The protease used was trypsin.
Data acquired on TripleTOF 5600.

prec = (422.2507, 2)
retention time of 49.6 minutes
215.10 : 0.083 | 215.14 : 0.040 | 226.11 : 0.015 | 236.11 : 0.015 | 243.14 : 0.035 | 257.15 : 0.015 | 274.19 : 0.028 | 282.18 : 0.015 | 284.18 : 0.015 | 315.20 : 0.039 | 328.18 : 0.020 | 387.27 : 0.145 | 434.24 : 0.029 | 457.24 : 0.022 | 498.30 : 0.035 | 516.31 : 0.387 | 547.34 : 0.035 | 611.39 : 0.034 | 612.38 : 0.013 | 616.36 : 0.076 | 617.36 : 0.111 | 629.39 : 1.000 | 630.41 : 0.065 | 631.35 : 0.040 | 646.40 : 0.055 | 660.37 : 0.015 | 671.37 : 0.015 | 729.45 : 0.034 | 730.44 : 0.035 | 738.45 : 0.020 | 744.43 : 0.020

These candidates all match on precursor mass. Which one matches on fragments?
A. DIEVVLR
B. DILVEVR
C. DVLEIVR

C. Counting the matched b and y ions gives 1 for A, 0 for B and 6 for C.

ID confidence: good, 85%
Annotated peaks:
  215.10 b2
  315.20 y5(2+)
  328.18 b3
  387.27 y3
  498.30 y4-H2O
  516.31 y4
  611.39 y5-H2O
  612.38 y5-NH3
  629.39 y5